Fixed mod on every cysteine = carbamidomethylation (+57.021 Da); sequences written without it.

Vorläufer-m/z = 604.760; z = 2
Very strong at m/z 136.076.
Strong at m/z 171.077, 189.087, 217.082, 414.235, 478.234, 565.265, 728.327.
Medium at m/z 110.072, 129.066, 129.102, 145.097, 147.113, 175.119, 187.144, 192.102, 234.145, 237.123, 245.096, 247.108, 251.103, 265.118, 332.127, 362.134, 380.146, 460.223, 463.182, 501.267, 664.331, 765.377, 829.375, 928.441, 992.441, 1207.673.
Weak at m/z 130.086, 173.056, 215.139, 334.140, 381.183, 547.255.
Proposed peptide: TDYTYSPM[Oxidation]SK, probability 0.99
Mods: oxidation on M8 | Elemental formula: C52H77N11O20S | Calculated monoisotopic mass: 1207.5067 Da | Bond coverage: 8 of 9 | Measured neutral mass: 1207.505 Da | Residues the ladder does not order: T1-D2
Assignments:
* 129.10 = y1-H2O
* 130.09 = y1-NH3
* 136.08 = Y immonium
* 147.11 = y1
* 189.09 = a2
* 217.08 = b2
* 234.15 = y2
* 237.12 = int. YT-CO
* 245.10 = int. PM[Oxidation]
* 247.11 = int. YT-H2O
* 251.10 = int. YS
* 265.12 = int. YT
* 332.13 = int. SPM[Oxidation]
* 362.13 = b3-H2O
* 380.15 = b3
* 381.18 = y3
* 414.24 = y4-CH4SO
* 460.22 = y4-H2O
* 463.18 = b4-H2O
* 478.23 = y4
* 501.27 = y5-CH4SO
* 547.26 = y5-H2O
* 565.27 = y5
* 664.33 = y6-CH4SO
* 728.33 = y6
* 765.38 = y7-CH4SO
* 829.38 = y7
* 928.44 = y8-CH4SO
* 992.44 = y8

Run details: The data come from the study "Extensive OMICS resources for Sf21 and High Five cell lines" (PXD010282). Species in the dataset: Spodoptera frugiperda and Trichoplusia ni. Sample conditions: strain: Sf21; material: cells; extract: tryptic peptides, high pH reversed-phase prefractionated; method: MaxQuant Andromeda peak list, HCD FTMS. Digestion was done with trypsin. Note that fragments of known charge are reported as if singly charged.